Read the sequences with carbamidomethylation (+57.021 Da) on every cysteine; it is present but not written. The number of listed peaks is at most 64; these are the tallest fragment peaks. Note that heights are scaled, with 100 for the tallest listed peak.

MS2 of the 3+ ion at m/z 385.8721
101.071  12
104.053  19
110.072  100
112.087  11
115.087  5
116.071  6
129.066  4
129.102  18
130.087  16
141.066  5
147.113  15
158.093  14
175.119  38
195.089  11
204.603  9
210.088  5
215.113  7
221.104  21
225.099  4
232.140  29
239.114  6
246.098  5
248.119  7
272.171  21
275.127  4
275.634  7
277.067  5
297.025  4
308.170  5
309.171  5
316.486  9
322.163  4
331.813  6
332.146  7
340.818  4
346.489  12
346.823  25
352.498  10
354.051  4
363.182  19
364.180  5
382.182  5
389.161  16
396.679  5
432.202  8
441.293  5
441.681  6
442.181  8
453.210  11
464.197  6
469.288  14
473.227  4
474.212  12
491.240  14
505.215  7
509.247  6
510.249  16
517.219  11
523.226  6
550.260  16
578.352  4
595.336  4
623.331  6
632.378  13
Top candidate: RLAQHPYDR
How sure: 98%
Other candidates: nothing close
Calculated monoisotopic mass: 1154.5945 Da; Precursor error: -0.0 ppm; Bond coverage: 4 of 8
Peak labels: {"imm H": 110.072, "y1": 175.119, "y4": 550.260, "y1-NH3": 158.093, "b4": 469.288, "imm Q": 101.071, "imm R-NH3": 112.087, "y3": 453.210, "y4^2": 275.634, "a4": 441.293}

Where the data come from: Proteins were proteolysed with trypsin. The mass spectrometer used was Q Exactive HF, with HCD as the fragmentation method.